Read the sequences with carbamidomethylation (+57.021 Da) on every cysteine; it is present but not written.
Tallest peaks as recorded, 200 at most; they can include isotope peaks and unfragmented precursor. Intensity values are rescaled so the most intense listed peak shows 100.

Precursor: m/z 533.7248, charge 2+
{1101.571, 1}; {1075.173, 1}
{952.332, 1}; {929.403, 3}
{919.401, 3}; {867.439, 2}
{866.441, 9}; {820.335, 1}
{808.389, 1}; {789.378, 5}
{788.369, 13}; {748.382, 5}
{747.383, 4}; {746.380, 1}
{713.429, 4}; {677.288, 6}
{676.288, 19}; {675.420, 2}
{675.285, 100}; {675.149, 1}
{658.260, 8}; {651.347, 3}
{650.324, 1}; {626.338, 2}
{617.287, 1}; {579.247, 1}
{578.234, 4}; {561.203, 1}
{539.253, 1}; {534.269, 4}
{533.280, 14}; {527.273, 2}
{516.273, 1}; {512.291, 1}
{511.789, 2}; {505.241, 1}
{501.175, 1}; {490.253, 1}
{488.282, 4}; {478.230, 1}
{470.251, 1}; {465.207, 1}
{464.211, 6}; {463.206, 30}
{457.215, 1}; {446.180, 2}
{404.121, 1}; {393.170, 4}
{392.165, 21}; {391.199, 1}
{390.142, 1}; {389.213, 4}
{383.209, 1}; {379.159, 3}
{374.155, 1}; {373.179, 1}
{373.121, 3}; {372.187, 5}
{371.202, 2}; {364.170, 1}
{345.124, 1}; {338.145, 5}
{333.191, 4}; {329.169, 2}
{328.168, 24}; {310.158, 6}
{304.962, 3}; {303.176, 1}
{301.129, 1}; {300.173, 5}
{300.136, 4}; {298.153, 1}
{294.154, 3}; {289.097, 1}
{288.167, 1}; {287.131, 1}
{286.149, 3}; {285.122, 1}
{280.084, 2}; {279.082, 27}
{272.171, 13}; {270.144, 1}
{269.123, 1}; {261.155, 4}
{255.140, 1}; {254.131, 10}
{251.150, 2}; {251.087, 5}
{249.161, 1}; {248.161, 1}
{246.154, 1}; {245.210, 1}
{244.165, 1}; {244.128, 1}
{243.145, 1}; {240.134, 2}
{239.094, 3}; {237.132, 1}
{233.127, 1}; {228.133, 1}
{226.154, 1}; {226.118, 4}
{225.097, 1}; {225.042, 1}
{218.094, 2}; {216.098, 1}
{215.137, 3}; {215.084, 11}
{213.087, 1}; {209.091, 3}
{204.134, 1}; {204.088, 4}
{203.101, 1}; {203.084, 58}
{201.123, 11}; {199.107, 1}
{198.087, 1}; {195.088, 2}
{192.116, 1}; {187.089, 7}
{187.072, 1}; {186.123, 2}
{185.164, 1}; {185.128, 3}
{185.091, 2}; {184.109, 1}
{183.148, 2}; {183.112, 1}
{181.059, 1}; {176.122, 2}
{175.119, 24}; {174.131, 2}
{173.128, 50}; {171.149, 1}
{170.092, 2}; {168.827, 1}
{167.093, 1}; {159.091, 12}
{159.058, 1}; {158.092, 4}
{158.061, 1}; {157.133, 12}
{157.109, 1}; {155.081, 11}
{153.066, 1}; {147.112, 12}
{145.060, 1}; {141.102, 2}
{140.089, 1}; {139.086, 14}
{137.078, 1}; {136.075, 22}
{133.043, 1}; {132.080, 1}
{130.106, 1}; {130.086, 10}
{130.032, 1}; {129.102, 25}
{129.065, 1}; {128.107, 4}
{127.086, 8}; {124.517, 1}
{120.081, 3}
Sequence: M[+15.9949]MIPDCQR
ID confidence: very likely, 90%
Could also be: MM[+15.9949]IPDCQR (long shot, 5%)
Positional isomers that this scan does not fully resolve.
Modifications: oxidation on M1 | Elemental formula: C41H71N13O14S3 | Mass error: -5.2 ppm | Bond coverage: 7 of 7 | Neutral mass: 1065.435 Da | Residues whose order the peaks leave open: none
Annotation, assuming the first: 133.043 imm. C(cam); 157.109 y1-H2O+; 158.092 y1-NH3+; 175.119 y1+; 176.122 y1+ isotope; 215.084 b2-CH4SO+; 251.087 a2+; 279.082 b2+; 280.084 b2+ isotope; 286.149 y2-NH3+; 303.176 y2+; 328.168 b3-CH4SO+; 329.169 b3-CH4SO+ isotope; 338.145 y5++; 364.170 a3+; 374.155 b3-H2O+; 392.165 b3+; 393.170 b3+ isotope; 404.121 internal-DCQ; 446.180 y3-NH3+; 463.206 y3+; 464.211 y3+ isotope; 501.175 internal-PDCQ; 561.203 y4-NH3+; 578.234 y4+; 658.260 y5-NH3+; 675.285 y5+; 676.288 y5+ isotope; 677.288 y5+ 2nd isotope; 788.369 y6+; 789.378 y6+ isotope; 919.401 y7+

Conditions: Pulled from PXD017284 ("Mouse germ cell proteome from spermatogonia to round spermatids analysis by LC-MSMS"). The specimen is from Mus musculus. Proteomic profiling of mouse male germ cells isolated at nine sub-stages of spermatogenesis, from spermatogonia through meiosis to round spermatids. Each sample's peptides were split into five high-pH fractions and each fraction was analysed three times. Proteins were subjected to digestion with trypsin. Which instrument and fragmentation? Q Exactive HF and HCD.